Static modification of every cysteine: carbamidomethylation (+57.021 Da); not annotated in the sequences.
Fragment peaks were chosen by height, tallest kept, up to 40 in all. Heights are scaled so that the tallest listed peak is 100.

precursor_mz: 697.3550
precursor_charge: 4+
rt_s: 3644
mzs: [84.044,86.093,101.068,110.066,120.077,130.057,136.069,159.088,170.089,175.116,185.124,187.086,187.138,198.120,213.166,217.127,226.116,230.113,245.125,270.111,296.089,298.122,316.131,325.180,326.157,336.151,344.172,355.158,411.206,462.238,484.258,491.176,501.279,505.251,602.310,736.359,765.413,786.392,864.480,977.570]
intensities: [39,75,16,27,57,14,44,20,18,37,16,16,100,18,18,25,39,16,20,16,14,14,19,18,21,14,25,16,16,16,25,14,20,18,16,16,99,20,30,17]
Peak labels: y1 175.116, y6 765.413, y7 864.480, y8 977.570, int. PPFY 505.251, int. PPPFY 602.310, imm(E-H2O) 84.044
Proposed peptides:
#1 TLEWATSSPPPFYNFAIVPQVHER, probability 0.60
#2 something else, probability 0.40

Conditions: Protease: trypsin.